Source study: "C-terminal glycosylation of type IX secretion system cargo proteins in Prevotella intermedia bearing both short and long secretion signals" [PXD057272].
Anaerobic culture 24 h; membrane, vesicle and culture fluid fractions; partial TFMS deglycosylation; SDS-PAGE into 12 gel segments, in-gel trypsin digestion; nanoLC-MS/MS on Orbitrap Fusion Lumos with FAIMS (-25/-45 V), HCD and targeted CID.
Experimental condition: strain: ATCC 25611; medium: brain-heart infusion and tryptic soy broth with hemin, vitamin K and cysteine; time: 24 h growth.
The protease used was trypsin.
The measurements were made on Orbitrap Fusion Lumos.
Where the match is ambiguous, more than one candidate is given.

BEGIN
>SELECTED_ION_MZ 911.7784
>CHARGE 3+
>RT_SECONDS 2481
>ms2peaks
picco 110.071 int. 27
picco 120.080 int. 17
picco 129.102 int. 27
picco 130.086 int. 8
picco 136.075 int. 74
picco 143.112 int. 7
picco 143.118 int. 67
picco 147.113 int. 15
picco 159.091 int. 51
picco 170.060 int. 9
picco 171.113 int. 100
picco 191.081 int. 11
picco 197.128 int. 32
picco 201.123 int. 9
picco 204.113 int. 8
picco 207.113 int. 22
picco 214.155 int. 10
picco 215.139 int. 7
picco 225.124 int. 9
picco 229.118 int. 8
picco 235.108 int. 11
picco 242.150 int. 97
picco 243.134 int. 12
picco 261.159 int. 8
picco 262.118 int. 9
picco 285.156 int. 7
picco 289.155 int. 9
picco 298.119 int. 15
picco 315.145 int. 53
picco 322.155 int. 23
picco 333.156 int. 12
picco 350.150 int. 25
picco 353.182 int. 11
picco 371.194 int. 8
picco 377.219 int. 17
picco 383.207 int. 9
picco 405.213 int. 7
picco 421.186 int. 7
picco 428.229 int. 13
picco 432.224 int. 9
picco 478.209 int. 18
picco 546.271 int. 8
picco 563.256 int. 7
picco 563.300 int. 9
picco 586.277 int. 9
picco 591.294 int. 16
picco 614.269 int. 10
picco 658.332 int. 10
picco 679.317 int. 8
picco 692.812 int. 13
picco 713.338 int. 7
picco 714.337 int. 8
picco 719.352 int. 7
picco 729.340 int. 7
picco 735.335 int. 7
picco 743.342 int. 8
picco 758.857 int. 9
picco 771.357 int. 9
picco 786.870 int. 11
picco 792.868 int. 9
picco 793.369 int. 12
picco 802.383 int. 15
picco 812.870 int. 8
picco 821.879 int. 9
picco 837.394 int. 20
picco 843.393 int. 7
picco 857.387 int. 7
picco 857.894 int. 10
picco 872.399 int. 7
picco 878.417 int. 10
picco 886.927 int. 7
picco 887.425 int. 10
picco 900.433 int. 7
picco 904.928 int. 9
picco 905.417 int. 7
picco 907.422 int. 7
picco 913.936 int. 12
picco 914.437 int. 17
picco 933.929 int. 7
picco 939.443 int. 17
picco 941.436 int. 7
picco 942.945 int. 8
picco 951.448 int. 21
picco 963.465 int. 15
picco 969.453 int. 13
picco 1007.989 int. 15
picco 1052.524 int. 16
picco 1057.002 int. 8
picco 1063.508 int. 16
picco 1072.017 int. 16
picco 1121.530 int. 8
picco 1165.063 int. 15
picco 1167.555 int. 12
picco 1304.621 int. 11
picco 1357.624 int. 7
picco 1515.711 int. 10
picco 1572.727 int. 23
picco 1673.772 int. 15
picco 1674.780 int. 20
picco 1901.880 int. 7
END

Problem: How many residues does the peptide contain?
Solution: Length: 26 residues.

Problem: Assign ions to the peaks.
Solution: 110.07 (immonium H), 120.08 (immonium F), 136.08 (immonium Y), 143.12 (a2), 159.09 (immonium W), 171.11 (b2), 201.12 (internal VT), 207.11 (internal AY-CO), 214.16 (a3), 215.14 (internal IE-CO), 225.12 (internal IE-H2O), 229.12 (internal EV), 235.11 (internal AY), 242.15 (b3), 243.13 (internal IE), 262.12 (internal FGG), 285.16 (internal GGAV), 315.15 (internal WQ), 322.16 (internal YW-CO), 333.16 (internal FGGA), 350.15 (internal YW), 353.18 (internal QIE-H2O), 371.19 (internal QIE), 377.22 (a4), 405.21 (b4), 421.19 (internal AYW), 428.23 (internal WQI), 478.21 (internal YWQ), 563.30 (a5), 591.29 (b5), 658.33 (y7), 714.34 (internal PNHDLH), 719.35 (b6), 786.87 (y16++), 802.38 (y9), 837.39 (y17++), 878.42 (y18-NH3++), 886.93 (y18++), 887.43 (y18++ 13C), 939.44 (y10), 951.45 (y19++), 1007.99 (y20++), 1052.52 (y11), 1063.51 (y21-NH3++), 1072.02 (y21++), 1165.06 (y22++), 1167.56 (y12), 1304.62 (y13), 1515.71 (y15), 1572.73 (y16), 1673.77 (y17), 1674.78 (y17 13C), 1901.88 (y19)

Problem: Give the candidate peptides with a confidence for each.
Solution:
* GLAYWQIEVTGPNHDLHSGHFGGAVA (0.99)

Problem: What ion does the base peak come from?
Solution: m/z 171.113 represents b2, namely the first 2 residues (GL), charge 1+.

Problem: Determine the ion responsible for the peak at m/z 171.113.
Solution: Assignment for m/z 171.113: b2, i.e. the first 2 residues (GL), charge 1+.